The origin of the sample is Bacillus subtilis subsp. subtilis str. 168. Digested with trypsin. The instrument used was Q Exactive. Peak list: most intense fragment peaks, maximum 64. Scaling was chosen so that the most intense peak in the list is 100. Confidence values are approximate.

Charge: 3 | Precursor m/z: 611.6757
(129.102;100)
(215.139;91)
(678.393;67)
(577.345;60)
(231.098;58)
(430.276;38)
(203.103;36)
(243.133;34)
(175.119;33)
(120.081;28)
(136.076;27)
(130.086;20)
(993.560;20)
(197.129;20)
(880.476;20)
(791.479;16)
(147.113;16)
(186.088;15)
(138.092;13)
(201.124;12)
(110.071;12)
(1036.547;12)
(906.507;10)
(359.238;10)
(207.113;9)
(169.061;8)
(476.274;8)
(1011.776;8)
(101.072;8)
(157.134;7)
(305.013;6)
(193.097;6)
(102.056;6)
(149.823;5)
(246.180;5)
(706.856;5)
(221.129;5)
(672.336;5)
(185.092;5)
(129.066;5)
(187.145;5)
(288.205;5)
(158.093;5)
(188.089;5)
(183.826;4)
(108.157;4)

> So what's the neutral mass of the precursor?
1832.005 Da, from (m/z − 1.00728) × 3.

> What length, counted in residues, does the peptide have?
The peptide is 16 residues long.

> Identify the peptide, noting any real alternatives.
EILKGEKEDITFAALR
Chance of being right: 0.99

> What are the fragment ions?
215.14 is a2 | 678.39 is y6 | 577.35 is y5 | 430.28 is y4 | 243.13 is b2 | 175.12 is y1 | 120.08 is immonium F | 791.48 is y7 | 906.51 is y8 | 359.24 is y3 | 102.06 is a1 | 288.21 is y2 | 158.09 is y1-NH3

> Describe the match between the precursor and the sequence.
The calculated value is m/z 611.6754, and the resulting error is +0.5 ppm.

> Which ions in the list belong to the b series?
b2.

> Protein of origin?
Uncharacterized protein YydD (yydD, Q45598), residues 132 to 147.

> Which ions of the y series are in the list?
y1, y2, y3, y4, y5, y6, y7 and y8.